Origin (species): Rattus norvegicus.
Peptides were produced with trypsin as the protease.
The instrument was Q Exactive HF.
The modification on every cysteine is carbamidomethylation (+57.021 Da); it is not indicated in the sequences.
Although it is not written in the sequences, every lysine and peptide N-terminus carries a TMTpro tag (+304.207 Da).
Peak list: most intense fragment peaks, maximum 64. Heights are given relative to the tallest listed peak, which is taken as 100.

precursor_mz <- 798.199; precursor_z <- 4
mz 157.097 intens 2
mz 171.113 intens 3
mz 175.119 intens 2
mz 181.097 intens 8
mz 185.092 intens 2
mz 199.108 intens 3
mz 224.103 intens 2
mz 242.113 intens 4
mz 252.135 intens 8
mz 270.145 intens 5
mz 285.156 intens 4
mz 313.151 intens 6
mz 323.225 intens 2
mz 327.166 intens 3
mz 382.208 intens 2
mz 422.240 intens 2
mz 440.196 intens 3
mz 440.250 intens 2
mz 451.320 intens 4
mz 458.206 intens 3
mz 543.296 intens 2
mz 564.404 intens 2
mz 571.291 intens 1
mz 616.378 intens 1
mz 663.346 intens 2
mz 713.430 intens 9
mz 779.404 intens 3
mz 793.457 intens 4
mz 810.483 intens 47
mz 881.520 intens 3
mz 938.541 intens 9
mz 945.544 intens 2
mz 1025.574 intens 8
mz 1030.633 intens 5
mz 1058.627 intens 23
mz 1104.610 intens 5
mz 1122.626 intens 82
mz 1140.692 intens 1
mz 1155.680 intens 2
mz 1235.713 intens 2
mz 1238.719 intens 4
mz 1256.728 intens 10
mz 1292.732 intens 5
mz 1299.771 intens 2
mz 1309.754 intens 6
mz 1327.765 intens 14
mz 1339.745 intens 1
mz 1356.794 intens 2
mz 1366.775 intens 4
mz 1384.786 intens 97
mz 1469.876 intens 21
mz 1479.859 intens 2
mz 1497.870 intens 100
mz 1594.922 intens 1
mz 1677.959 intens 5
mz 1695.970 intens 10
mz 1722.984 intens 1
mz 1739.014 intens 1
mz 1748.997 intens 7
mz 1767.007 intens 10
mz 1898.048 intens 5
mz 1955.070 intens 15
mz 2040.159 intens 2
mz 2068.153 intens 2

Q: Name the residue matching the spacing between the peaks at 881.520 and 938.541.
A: The spacing comes out at 57.021. That corresponds to glycine (G), residue mass 57.021.

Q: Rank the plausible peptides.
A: RPASTAGLPTAGLPTAMGLPSGAPPGVATIR
ID confidence: 0.99
Next best: none in contention

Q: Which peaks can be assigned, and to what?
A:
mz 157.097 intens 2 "int(GV)"
mz 171.113 intens 3 "int(GL)"
mz 175.119 intens 2 "y1"
mz 181.097 intens 8 "int(PT-H2O)"
mz 185.092 intens 2 "int(PS)"
mz 199.108 intens 3 "int(PT)"
mz 224.103 intens 2 "int(PSG-H2O)"
mz 242.113 intens 4 "int(PSG)"
mz 252.135 intens 8 "int(PPG)"
mz 270.145 intens 5 "int(PTA)"
mz 285.156 intens 4 "?"
mz 313.151 intens 6 "int(PSGA)"
mz 323.225 intens 2 "?"
mz 327.166 intens 3 "int(PTAG)"
mz 382.208 intens 2 "?"
mz 422.240 intens 2 "int(PPGVA)"
mz 440.196 intens 3 "?"
mz 440.250 intens 2 "int(PTAGL)"
mz 451.320 intens 4 "?"
mz 458.206 intens 3 "int(PTAMG)"
mz 543.296 intens 2 "?"
mz 564.404 intens 2 "?"
mz 571.291 intens 1 "int(PTAMGL)"
mz 616.378 intens 1 "y6"
mz 663.346 intens 2 "?"
mz 713.430 intens 9 "y7"
mz 779.404 intens 3 "?"
mz 793.457 intens 4 "y8-NH3"
mz 810.483 intens 47 "y8"
mz 881.520 intens 3 "y9"
mz 938.541 intens 9 "y10"
mz 945.544 intens 2 "b7"
mz 1025.574 intens 8 "y11"
mz 1030.633 intens 5 "a8"
mz 1058.627 intens 23 "b8"
mz 1104.610 intens 5 "y12-H2O"
mz 1122.626 intens 82 "y12"
mz 1140.692 intens 1 "?"
mz 1155.680 intens 2 "b9"
mz 1235.713 intens 2 "y13"
mz 1238.719 intens 4 "b10-H2O"
mz 1256.728 intens 10 "b10"
mz 1292.732 intens 5 "y14"
mz 1299.771 intens 2 "a11"
mz 1309.754 intens 6 "b11-H2O"
mz 1327.765 intens 14 "b11"
mz 1339.745 intens 1 "?"
mz 1356.794 intens 2 "a12"
mz 1366.775 intens 4 "b12-H2O"
mz 1384.786 intens 97 "b12"
mz 1469.876 intens 21 "a13"
mz 1479.859 intens 2 "b13-H2O"
mz 1497.870 intens 100 "b13"
mz 1594.922 intens 1 "b14"
mz 1677.959 intens 5 "b15-H2O"
mz 1695.970 intens 10 "b15"
mz 1722.984 intens 1 "?"
mz 1739.014 intens 1 "a16"
mz 1748.997 intens 7 "b16-H2O"
mz 1767.007 intens 10 "b16"
mz 1898.048 intens 5 "b17"
mz 1955.070 intens 15 "b18"
mz 2040.159 intens 2 "a19"
mz 2068.153 intens 2 "b19"

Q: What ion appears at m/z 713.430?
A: Ion: y7. m/z: 713.430. Corresponds to the last 7 residues (PGVATIR), charge 1+.